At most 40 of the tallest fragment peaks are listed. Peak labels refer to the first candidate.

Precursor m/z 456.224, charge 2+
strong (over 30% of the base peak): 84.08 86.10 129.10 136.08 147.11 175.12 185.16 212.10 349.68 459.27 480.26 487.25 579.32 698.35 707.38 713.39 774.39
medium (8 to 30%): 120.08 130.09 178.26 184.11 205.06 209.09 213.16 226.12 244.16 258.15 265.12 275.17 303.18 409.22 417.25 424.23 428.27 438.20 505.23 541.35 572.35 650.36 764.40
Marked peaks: y1 (175.12), y3 (409.22), y4 (480.26), y5 (579.32), y6 (650.36), y7 (707.38), y8 (764.40), b2 (205.06), prec-CH4SO^2 (424.23), imm(Y) (136.08)
Proposed sequence: M[Oxidation]GGAVAAYR
Confidence in the match: 99%
Also possible: none close
Chemical formula: C38H62N12O12S; Theoretical neutral mass: 910.4331 Da; Backbone bonds with an ion: 7 of 8; Neutral mass: 910.433 Da; Order not fixed by the main ion series: A7-Y8

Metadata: Sample conditions: organism: Saccharomyces cerevisiae. Protease used: trypsin. Tandem mass spectra were obtained by HCD.